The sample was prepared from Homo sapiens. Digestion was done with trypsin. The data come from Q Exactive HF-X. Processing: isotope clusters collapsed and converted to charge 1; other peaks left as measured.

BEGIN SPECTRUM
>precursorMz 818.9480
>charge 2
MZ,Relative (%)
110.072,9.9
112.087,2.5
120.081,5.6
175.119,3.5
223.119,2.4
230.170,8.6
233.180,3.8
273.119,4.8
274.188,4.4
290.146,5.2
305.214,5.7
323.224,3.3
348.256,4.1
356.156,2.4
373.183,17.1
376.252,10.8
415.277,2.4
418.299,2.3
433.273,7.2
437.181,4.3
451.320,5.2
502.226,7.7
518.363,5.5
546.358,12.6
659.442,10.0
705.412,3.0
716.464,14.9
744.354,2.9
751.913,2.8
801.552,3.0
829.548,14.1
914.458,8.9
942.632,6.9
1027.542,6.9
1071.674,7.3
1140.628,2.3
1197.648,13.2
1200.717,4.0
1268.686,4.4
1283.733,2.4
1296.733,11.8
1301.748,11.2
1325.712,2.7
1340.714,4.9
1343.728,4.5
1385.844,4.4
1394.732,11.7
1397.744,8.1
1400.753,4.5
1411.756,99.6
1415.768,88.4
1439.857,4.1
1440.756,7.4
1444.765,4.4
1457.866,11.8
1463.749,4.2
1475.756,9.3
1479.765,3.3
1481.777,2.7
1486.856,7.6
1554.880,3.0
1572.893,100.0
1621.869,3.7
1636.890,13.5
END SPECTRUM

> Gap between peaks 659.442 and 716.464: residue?
Subtraction gives 57.022, which matches the residue mass of glycine (G) (57.021).

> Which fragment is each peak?
290.146 (y2) | 437.181 (y3) | 376.252 (b1) | 433.273 (b2) | 546.358 (b3) | 659.442 (b4) | 716.464 (b5) | 829.548 (b6) | 942.632 (b7) | 1071.674 (b8) | 1200.717 (b9) | 273.119 (y2-NH3) | 373.183 (y3-CH4SO) | 502.226 (y4-CH4SO) | 744.354 (y6-CH4SO) | 914.458 (y8-CH4SO) | 1027.542 (y9-CH4SO) | 1140.628 (y10-CH4SO) | 1197.648 (y11-CH4SO) | 1439.857 (b11-CH4SO) | 348.256 (a1) | 518.363 (a3) | 801.552 (a6) | 1636.890 (precursor) | 112.087 (imm R-NH3) | 305.214 (cleaved tag)

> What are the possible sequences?
1) (tmtpro)-AGLLGLLEEM(ox)RD (almost certain, 99%)

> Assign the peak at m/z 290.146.
It is y2 at m/z 290.146: the last 2 residues (RD), charge 1+.